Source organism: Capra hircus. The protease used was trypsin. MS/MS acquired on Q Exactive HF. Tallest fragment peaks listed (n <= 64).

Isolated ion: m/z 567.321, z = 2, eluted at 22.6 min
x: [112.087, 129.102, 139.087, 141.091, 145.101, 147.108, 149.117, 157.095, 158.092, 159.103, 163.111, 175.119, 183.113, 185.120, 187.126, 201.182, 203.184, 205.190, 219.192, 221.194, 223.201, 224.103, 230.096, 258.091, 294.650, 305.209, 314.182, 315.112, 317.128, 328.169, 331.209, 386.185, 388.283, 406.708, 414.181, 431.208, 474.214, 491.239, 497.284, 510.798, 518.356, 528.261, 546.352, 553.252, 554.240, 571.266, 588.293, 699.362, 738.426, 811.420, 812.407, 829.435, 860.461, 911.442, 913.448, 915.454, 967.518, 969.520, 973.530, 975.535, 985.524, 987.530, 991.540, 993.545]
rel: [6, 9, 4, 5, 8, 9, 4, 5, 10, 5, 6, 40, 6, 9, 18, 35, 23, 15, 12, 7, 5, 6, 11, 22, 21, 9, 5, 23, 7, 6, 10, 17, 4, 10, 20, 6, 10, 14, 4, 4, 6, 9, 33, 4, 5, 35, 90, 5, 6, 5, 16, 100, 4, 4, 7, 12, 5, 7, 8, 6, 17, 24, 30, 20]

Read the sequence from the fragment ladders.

Taking the precursor at m/z 567.321 with its charge of 2+, we get a neutral mass of 1132.627 Da.

y-ion ladder, read starting at the C-terminus, from H2O plus a proton (19.018):
y1 175.119: +156.101 = R
y ion 331.209: +156.090 = a gap, perhaps R, or G + V
y ion 491.239: +160.030 = C(+57.02)
y ion 588.293: +97.054 = P
From the end of the y ladder to the whole peptide (MH+): 545.34 = a stretch of undetermined residues

b ions in order from the N-terminus, measured from a proton (1.007):
b ion 546.352: +545.345 = a stretch of undetermined residues
b ion 860.461: +314.109 = a stretch of undetermined residues
Gap from the last b ion to MH+ - H2O: 255.16 = a gap, perhaps R + V

Across the two ladders, b 860.461 to the complement of y 331.209: 57.03 = G
Across the two ladders, b 860.461 to the complement of y 175.119: 99.06 = V

Putting the steps together: [545.345]PC[Carbamidomethyl]GVR. This is not a full sequence.

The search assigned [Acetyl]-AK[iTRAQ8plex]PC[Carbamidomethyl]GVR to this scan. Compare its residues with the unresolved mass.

545.345 Da is [Acetyl]-AK[iTRAQ8plex], whose residues add up to 545.348.
Whole peptide: calculated 1132.633 Da, measured 1132.627.

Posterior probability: 99%
Fragment annotation: 175.119: y1; 331.209: y3; 491.239: y4; 588.293: y5; 294.650: y5++; 510.798: y6++; 546.352: b2; 860.461: b5; 158.092: y1-NH3; 314.182: y3-NH3; 474.214: y4-NH3; 571.266: y5-NH3; 518.356: a2; 315.112: int. PC[Carbamidomethyl]G; 317.128: int. C[Carbamidomethyl]GV; 414.181: int. PC[Carbamidomethyl]GV; 112.087: R-NH3 immonium